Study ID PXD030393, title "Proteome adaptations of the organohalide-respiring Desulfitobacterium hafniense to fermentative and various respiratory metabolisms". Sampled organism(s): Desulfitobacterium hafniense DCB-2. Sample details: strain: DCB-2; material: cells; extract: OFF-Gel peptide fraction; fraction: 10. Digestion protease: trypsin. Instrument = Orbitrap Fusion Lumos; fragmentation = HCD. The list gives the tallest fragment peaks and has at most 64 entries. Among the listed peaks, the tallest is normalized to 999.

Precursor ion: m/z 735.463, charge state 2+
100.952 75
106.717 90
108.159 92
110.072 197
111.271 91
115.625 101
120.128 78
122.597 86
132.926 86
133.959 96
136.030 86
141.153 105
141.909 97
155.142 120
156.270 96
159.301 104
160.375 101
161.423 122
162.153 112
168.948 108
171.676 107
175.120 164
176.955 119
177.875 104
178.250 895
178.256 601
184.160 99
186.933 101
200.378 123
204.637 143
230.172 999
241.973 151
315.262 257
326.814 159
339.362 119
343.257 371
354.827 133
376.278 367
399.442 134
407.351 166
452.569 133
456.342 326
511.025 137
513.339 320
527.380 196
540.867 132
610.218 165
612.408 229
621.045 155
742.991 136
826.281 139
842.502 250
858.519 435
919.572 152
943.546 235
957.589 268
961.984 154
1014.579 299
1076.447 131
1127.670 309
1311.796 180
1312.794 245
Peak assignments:
- y1 +K[TMT6plex], 376.28
- y2 +H, 513.34
- y3 +V, 612.41
- y5 +TE, 842.50
- y6 +T, 943.55
- y7 +A, 1014.58
- y8 +L, 1127.67
- b1 +[TMT6plex]-I, 343.26
- b2 +L, 456.34
- b3 +A, 527.38
- b6 +TTE, 858.52
- b7 +V, 957.59
- a1, 315.26
- H immonium, 110.07
- tag ion, 230.17
Proposed sequence: [TMT6plex]-ILATTEVHK[TMT6plex] 99%
Elemental formula: C61[13C]8H118N14[15N]2O18
Backbone bonds with an ion: 7 of 8
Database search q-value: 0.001
Source protein: DNA-directed DNA polymerase (Dhaf_0050, B8FY14)
Organism: Desulfitobacterium hafniense
Precursor neutral mass: 1468.911 Da
Peptide ends: one end was not made by the enzyme